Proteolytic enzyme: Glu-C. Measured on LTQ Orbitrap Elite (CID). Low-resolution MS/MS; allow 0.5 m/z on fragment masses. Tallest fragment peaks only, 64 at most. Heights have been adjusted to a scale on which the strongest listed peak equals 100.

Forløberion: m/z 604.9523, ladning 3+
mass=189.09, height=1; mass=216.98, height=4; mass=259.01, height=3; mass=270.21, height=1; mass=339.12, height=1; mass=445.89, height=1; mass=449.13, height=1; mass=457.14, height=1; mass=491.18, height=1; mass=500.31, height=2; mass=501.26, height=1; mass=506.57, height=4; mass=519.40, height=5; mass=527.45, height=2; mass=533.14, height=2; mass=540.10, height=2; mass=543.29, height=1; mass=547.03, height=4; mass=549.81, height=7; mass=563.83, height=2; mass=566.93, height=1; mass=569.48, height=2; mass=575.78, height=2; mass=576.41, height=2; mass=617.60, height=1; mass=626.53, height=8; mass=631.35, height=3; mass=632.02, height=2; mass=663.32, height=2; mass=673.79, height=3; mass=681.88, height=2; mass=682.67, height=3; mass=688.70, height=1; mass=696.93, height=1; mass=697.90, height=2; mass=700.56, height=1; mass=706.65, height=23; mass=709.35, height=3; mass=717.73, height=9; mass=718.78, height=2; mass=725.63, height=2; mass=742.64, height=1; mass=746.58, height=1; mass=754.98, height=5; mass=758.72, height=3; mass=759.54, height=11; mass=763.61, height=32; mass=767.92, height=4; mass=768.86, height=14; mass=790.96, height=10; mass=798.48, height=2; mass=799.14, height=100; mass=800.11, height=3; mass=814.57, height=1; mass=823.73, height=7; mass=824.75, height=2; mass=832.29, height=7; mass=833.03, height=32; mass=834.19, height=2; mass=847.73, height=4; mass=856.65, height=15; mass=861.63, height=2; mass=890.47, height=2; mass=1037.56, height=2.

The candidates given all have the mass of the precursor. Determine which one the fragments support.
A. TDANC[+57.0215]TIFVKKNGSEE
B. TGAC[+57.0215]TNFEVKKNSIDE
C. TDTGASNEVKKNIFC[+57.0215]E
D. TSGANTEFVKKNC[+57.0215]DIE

The answer is A, TDANC[+57.0215]TIFVKKNGSEE.

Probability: 99%
Peak annotations: 1037.56 = y9 | 519.40 = y9(2+) | 626.53 = y11(2+) +TI | 706.65 = y12(2+) +C[+57.0215] | 763.61 = y13(2+) +N | 799.14 = y14(2+) +A | 856.65 = y15(2+) +D | 216.98 = b2 +TD | 768.86 = b14(2+) | 833.03 = b15(2+) +E | 259.01 = y2-H2O | 759.54 = b7-NH3 or b14-H2O(2+)